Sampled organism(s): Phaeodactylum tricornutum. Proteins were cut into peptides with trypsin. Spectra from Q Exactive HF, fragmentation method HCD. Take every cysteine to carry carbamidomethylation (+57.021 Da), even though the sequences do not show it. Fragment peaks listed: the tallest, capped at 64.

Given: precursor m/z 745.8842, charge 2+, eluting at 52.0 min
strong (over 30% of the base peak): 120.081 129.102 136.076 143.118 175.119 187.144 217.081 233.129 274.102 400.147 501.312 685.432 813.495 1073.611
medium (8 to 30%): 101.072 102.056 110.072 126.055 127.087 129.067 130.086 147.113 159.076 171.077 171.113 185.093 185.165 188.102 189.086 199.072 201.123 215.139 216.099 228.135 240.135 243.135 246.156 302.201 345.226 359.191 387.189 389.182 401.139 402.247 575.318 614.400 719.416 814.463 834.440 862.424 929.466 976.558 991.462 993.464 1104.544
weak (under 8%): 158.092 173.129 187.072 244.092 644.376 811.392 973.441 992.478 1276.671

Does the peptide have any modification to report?
No, nothing to report.

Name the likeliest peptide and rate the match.
* QSSDPYQAIVLNR (confidence 0.99)

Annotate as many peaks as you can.
y9 = 1073.611, y1 = 175.119, immonium Y = 136.076, y6 = 685.432, y7 = 813.495, y4 = 501.312, b4-H2O = 400.147, y3 = 402.247, y5 = 614.400, internal PYQ = 389.182, b2-NH3 = 199.072, a1 = 101.072, y8 = 976.558, a2 = 188.102, b2 = 216.099, y1-NH3 = 158.092

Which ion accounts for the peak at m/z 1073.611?
That's y9 at m/z 1073.611, in other words the last 9 residues (PYQAIVLNR), charge 1+.

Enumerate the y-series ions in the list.
y1, y3, y4, y5, y6, y7, y8 and y9.

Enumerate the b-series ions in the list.
b2.